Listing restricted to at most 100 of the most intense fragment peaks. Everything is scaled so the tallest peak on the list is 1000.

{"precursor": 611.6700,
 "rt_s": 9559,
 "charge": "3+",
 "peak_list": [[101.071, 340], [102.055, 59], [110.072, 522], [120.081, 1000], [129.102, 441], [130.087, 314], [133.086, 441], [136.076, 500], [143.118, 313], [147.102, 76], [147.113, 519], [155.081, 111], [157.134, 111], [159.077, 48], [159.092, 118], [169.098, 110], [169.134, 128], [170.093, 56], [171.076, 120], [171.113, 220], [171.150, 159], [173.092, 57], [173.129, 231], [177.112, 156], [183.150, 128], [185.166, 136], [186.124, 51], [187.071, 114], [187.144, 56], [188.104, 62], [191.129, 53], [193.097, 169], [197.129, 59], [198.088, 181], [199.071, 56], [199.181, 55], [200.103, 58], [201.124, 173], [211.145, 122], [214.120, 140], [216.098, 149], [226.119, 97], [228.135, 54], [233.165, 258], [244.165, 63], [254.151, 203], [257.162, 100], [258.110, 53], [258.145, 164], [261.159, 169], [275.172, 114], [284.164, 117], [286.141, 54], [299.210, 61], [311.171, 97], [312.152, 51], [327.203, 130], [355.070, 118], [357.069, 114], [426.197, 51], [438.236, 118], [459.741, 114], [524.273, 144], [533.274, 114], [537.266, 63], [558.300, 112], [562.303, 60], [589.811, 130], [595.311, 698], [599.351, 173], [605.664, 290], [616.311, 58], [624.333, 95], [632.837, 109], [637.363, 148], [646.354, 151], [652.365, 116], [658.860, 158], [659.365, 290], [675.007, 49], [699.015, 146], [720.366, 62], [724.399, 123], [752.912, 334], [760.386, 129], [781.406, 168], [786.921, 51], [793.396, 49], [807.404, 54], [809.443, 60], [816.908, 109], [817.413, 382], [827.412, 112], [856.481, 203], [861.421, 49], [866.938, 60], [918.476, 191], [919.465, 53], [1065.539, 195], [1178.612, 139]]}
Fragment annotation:
147.113  y1
275.172  y2
438.236  y3
652.365  y5
781.406  y6
918.476  y7
459.741  y7++
1065.539  y8
533.274  y8++
1178.612  y9
589.811  y9++
646.354  y10++
724.399  y12++
752.912  y13++
809.443  y14++
216.098  b2
129.102  y1-H2O
130.087  y1-NH3
257.162  y2-H2O
258.145  y2-NH3
198.088  b2-H2O
199.071  b2-NH3
311.171  b3-H2O
312.152  b3-NH3
426.197  b5-NH3
524.273  b6-H2O
637.363  b7-H2O
632.837  b12-H2O++
101.071  a1
188.104  a2
605.664  parent-H2O+++
143.118  internal IG-CO
171.113  internal IG
173.129  internal SI-CO
201.124  internal SI
214.120  internal GGV
228.135  internal IGG
233.165  internal LF-CO
261.159  internal LF
327.203  internal IGGV
102.055  imm(E)
110.072  imm(H)
120.081  imm(F)
136.076  imm(Y)
Peptide: QSIGGVILFHETLYQK 99%
Chemical formula: C85H133N21O24
Monoisotopic mass: 1831.9832 Da
Precursor error: +2.7 ppm
Cleavages seen: 12 of 15
Protein: Fructose-bisphosphate aldolase B (ALDOB, P05062)
Order not shown by the fragments: Q1-S2, G5-V6, T12-L13

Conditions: Species of origin: Homo sapiens. The sample: method: Q Exactive, LC-MS/MS. How were the ions fragmented? By HCD.